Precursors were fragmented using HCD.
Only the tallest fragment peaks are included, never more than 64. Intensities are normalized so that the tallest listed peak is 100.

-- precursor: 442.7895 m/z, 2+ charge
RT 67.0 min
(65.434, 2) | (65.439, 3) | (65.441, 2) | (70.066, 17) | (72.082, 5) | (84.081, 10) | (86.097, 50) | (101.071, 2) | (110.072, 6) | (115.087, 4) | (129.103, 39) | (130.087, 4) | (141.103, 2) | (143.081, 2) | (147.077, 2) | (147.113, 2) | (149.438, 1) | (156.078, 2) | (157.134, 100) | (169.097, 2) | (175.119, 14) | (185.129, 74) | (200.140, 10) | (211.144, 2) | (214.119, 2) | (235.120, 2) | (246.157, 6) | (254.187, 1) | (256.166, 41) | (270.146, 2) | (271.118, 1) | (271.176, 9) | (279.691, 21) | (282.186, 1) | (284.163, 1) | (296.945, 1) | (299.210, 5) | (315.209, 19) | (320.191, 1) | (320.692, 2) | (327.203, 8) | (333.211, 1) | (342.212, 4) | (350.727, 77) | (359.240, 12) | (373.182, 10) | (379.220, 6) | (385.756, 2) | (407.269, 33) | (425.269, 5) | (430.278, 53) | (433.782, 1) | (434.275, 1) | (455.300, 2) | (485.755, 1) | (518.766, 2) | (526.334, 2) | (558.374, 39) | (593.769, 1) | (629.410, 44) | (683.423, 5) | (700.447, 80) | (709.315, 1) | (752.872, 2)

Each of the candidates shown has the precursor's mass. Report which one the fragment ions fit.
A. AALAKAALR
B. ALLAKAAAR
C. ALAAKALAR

Result: C, ALAAKALAR.

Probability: 0.99
Fragment matches: 84.081 imm. K-NH3, 86.097 imm. L/I, 115.087 AA-CO internal, 143.081 AA internal, 157.134 a2, 175.119 y1, 185.129 b2, 200.140 AK internal, 246.157 y2, 256.166 b3, 271.176 y5-NH3(2+), 279.691 y5(2+), 299.210 a4, 315.209 y6(2+), 327.203 b4, 342.212 y3-NH3, 350.727 y7(2+), 359.240 y3, 407.269 y8(2+), 430.278 y4, 433.782 precursor-H2O(2+), 434.275 precursor-NH3(2+), 455.300 b5, 526.334 b6, 558.374 y5, 629.410 y6, 683.423 y7-NH3, 700.447 y7